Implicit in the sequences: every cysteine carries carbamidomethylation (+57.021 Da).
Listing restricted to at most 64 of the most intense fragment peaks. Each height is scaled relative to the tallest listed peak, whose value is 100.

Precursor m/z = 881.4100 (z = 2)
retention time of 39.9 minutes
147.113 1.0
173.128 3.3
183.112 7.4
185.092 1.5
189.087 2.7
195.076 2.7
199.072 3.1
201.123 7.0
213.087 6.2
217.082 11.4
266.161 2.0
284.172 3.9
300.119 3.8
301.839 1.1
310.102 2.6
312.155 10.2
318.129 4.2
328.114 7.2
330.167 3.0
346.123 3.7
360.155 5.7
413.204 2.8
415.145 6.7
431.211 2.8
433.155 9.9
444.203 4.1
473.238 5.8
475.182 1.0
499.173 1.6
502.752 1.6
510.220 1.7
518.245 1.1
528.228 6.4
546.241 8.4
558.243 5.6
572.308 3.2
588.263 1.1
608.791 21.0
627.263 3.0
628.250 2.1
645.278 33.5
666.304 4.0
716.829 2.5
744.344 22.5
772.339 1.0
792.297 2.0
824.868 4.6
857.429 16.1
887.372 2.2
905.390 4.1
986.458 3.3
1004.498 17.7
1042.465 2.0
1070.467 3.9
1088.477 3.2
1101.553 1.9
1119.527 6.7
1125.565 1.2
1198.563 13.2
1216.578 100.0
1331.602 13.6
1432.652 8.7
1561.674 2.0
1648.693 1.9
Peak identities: 1216.58: y10 | 645.28: y5 | 744.34: y6 | 608.79: y10^2+ | 1004.50: y8 | 857.43: y7 | 1331.60: y11 | 1198.56: y10-H2O | 217.08: internal SE | 312.16: b3-H2O | 433.16: internal SETD | 1432.65: y12 | 546.24: b5 | 183.11: b2-H2O | 328.11: internal DPD | 201.12: b2 | 1119.53: y9 | 528.23: b5-H2O | 213.09: internal DP | 473.24: internal PDFL | 360.16: internal PDF | 558.24: y4 | 824.87: y14^2+ | 318.13: internal SET | 444.20: y3 | 905.39: b8 | 666.30: y11^2+ | 284.17: y2 | 300.12: internal SET-H2O | 346.12: internal ETD | 173.13: a2 | 572.31: internal PDFLV | 199.07: internal SE-H2O | 330.17: b3 | 627.26: y5-H2O | 413.20: b4-H2O | 431.21: b4 | 189.09: internal SE-CO | 716.83: y12^2+ | 887.37: b8-H2O | 628.25: y5-NH3 | 266.16: y2-H2O | 502.75: y8^2+ | 499.17: internal SNCH | 185.09: internal DP-CO | 518.25: a5 | 147.11: y1 | 772.34: y13-H2O^2+ | 475.18: internal DPDF
Peptide: ISETDPDFLVSNCHK
Chance of being right: 99%
Runners-up: none found
Formula: C75H116N20O27S
Calculated mass: 1760.8039 Da
Matched intensity: 92%
Bonds covered: 14 of 14
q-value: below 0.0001
Source protein: Aminotransferase class V domain-containing protein (SMACR_07302, A0A8S8ZNT8)
Position in protein: 232-246
Taxon: Sordaria macrospora
Residues the ladder does not order: none

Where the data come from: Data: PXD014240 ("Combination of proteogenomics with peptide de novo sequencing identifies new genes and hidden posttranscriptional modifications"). Organism(s): Sordaria macrospora. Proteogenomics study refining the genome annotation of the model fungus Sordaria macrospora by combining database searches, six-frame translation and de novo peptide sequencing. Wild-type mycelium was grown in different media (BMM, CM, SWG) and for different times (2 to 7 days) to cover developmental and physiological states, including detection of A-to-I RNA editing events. The sample: strain: R19027 (wild type); genotype: wild type; genome: PRJNA391581; material: mycelium; time: 7 days; medium: BMM liquid medium; method: trypsin digestion, pH 8. Proteins were cut into peptides with trypsin.